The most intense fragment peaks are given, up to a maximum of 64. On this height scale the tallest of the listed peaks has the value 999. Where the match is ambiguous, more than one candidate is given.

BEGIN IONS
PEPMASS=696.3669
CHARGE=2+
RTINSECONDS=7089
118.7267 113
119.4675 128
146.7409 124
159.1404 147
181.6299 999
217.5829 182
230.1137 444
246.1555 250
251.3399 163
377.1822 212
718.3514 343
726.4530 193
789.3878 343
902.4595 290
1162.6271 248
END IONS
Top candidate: TQFLLAAQSADAR
Estimated confidence: 99%
Modifications: none
Elemental formula: C60H98N18O20
Theoretical neutral mass: 1390.7205 Da
Precursor mass error: -0.9 ppm
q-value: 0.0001
Residues the ladder does not order: T1-Q2, A7-D11, A12-R13
Peak identities:
b2	230.11
y2	246.16
b3	377.18
y7	718.35
y8	789.39
y9	902.46
y11	1162.63

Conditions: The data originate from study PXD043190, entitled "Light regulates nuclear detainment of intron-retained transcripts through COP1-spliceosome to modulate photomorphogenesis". This sample is of Arabidopsis thaliana origin. The sample: genotype: DCS3 overexpression (HA tag); treatment: immunoprecipitation bait DCS3 (HA tag). The digestion used trypsin. The peptide ions were fragmented by HCD; the mass spectrometer was Orbitrap Fusion.